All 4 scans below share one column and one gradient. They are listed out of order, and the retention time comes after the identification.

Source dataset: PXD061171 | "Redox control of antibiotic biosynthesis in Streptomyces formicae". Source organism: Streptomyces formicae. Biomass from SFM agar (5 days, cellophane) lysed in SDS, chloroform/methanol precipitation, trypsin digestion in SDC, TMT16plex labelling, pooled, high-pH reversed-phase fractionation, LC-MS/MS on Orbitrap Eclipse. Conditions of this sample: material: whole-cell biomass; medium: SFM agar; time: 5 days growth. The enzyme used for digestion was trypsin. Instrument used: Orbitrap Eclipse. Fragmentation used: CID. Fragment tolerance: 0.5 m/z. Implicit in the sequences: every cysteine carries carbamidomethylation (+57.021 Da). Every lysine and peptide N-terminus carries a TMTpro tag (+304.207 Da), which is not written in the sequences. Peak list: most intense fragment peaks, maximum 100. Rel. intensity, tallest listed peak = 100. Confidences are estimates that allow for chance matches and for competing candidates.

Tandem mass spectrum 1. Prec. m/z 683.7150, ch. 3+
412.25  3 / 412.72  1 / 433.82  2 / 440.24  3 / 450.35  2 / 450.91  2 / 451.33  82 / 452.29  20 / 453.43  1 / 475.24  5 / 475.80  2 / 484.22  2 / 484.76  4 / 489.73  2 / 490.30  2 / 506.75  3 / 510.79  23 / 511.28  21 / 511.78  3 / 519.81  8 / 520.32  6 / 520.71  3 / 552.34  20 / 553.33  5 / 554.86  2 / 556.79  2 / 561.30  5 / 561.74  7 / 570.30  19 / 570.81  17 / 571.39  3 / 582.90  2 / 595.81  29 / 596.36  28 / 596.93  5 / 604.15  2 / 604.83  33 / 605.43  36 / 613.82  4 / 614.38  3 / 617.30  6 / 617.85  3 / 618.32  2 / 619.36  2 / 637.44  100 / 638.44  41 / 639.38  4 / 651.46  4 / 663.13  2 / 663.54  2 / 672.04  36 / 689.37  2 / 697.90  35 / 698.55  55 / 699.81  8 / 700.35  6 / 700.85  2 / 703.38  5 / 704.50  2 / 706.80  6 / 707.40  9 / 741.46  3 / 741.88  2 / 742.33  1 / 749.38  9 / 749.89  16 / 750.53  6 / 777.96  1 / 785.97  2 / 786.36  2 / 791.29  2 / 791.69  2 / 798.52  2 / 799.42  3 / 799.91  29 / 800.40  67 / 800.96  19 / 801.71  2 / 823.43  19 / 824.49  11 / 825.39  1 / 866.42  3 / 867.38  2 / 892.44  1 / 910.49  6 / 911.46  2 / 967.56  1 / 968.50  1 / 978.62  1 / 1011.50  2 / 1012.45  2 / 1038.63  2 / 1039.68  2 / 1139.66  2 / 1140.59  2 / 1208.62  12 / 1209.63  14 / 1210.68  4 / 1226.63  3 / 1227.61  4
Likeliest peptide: DAVIYTATSWWK - firm, 99%
Ion assignments:
m/z 637.44: y(2)
m/z 451.33: y(1)
m/z 800.40: b(11)++
m/z 638.44: y(2) M+1
m/z 697.90: b(10)-H2O++
m/z 604.83: b(9)-H2O++
m/z 510.79: b(7)-H2O++
m/z 452.29: y(1) M+1
m/z 823.43: y(3)
m/z 570.30: b(8)++
m/z 1208.62: b(9)-H2O
m/z 824.49: y(3) M+1
m/z 519.81: b(7)++
m/z 910.49: y(4)
m/z 703.38: b(4)
m/z 1226.63: b(9)
m/z 866.42: b(5)
m/z 911.46: y(4) M+1
m/z 1139.66: b(8)
m/z 704.50: b(4) M+1
m/z 1140.59: b(8) M+1
m/z 867.38: b(5) M+1
RT: 94.2 min

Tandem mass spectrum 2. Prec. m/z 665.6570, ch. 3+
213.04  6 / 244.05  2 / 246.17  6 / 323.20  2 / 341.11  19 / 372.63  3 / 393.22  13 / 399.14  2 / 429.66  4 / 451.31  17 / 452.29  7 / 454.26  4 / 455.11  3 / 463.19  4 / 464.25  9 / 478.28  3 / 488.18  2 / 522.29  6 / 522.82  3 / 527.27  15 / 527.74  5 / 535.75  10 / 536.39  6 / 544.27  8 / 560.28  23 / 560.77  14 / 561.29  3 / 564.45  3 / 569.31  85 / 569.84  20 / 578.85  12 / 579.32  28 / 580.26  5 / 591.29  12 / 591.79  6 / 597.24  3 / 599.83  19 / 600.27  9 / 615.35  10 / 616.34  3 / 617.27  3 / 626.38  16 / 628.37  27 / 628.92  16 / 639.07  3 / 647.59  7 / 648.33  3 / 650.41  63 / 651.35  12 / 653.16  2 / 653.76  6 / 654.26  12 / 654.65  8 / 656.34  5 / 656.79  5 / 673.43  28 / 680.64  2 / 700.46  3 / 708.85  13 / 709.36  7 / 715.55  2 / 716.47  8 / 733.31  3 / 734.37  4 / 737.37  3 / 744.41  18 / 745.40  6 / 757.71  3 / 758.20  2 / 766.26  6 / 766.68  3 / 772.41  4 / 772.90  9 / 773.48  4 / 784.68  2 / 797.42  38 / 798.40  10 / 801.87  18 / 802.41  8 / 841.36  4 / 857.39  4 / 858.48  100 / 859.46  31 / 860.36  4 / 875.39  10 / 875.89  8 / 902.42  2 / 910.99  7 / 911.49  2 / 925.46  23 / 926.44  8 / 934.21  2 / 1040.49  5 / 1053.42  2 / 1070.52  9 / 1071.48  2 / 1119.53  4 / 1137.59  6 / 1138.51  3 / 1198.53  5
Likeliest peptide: FYENPDQFADAFAR - firm, 99%
Ion assignments:
m/z 858.48: b(4)
m/z 569.31: y(10)++
m/z 650.41: y(6)
m/z 797.42: y(7)
m/z 859.46: b(4) M+1
m/z 673.43: b(8)++
m/z 579.32: y(5)
m/z 560.28: y(10)-H2O++
m/z 925.46: y(8)
m/z 599.83: b(7)++
m/z 801.87: b(11)++
m/z 744.41: b(3)
m/z 626.38: y(11)++
m/z 708.85: b(9)++
m/z 393.22: y(3)
m/z 651.35: y(6) M+1
m/z 798.40: y(7) M+1
m/z 535.75: b(6)++
m/z 615.35: b(2)
m/z 875.39: b(12)++
m/z 464.25: y(4)
m/z 1070.52: b(6)
m/z 926.44: y(8) M+1
m/z 716.47: a(3)
m/z 910.99: b(13)++
m/z 745.40: b(3) M+1
m/z 246.17: y(2)
m/z 1137.59: y(10)
m/z 1198.53: b(7)
m/z 1040.49: y(9)
m/z 580.26: y(5) M+1
m/z 1119.53: y(10)-H2O
m/z 772.41: y(13)++
m/z 1138.51: y(10) M+1
m/z 616.34: b(2) M+1
m/z 1071.48: b(6) M+1
RT: 87.3 min

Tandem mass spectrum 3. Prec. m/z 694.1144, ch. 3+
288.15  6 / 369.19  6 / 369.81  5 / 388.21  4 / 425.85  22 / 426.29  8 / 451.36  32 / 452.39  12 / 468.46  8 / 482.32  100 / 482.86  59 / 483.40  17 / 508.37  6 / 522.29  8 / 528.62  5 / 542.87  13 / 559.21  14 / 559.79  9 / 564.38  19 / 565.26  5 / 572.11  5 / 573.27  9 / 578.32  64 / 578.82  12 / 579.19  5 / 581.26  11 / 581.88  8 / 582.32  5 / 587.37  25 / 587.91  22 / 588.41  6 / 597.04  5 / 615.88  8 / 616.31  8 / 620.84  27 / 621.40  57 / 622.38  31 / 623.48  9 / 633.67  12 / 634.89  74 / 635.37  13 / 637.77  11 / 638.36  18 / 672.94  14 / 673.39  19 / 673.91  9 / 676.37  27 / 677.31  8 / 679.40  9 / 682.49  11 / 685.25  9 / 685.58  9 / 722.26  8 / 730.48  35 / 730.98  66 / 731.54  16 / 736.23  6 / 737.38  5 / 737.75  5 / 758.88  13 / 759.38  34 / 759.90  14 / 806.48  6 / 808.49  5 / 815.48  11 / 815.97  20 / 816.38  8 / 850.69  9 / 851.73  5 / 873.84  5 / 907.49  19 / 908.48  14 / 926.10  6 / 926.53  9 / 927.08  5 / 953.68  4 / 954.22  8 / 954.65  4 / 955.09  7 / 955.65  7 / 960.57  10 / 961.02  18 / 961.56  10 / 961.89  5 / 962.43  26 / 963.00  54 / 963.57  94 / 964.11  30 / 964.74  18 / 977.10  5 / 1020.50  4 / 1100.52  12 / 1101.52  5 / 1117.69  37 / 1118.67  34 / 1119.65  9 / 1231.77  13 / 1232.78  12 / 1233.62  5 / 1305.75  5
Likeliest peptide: KIIPIGNDGIK - firm, 99%
Ion assignments:
m/z 482.32: b(3)++
m/z 963.57: b(3)
m/z 621.40: y(3)
m/z 1117.69: y(8)
m/z 730.48: b(8)++
m/z 759.38: b(9)++
m/z 451.36: y(1)
m/z 622.38: y(3) M+1
m/z 587.37: b(5)++
m/z 425.85: y(5)++ or b(2)++
m/z 815.97: b(10)++
m/z 907.49: y(6)
m/z 673.39: b(7)++
m/z 564.38: y(2)
m/z 559.21: y(8)++
m/z 908.48: y(6) M+1
m/z 452.39: y(1) M+1
m/z 850.69: b(2) or y(5)
m/z 615.88: y(9)++ or b(6)++
m/z 565.26: y(2) M+1
m/z 1020.50: y(7)
RT: 71.8 min

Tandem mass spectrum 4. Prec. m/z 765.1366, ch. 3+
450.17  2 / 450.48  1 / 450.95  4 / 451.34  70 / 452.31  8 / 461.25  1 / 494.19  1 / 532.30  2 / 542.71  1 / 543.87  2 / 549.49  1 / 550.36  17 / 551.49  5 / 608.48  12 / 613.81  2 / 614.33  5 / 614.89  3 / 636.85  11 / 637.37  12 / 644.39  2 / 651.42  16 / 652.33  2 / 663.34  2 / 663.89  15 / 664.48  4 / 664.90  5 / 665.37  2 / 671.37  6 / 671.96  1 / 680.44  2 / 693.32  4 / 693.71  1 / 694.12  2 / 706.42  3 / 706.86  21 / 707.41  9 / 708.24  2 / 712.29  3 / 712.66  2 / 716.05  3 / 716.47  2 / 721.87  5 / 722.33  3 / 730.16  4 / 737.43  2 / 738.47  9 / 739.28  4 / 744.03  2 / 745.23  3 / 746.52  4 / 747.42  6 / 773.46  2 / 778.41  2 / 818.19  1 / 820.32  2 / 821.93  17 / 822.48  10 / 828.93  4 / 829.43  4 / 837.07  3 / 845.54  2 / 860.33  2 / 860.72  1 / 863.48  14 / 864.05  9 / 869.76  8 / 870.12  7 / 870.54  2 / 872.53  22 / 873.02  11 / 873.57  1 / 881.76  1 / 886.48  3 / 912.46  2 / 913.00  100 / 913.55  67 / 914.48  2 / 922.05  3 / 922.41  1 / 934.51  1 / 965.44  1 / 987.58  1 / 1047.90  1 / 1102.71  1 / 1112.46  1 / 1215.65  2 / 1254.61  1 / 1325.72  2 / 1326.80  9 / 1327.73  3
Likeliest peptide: GAGVAILTDLGSAVLTVK - firm, 99%
Ion assignments:
m/z 913.00: b(17)-H2O++
m/z 451.34: y(1)
m/z 872.53: b(16)++
m/z 706.86: b(13)-H2O++
m/z 550.36: y(2)
m/z 821.93: b(15)++
m/z 651.42: y(3)
m/z 863.48: y(5)
m/z 637.37: b(11)++
m/z 608.48: b(10)++
m/z 452.31: y(1) M+1
m/z 671.37: b(12)-H2O++
m/z 551.49: y(2) M+1
m/z 746.52: y(4)-H2O
m/z 886.48: b(7)
m/z 716.05: b(13)++
m/z 680.44: b(12)++
m/z 652.33: y(3) M+1
RT: 107.4 min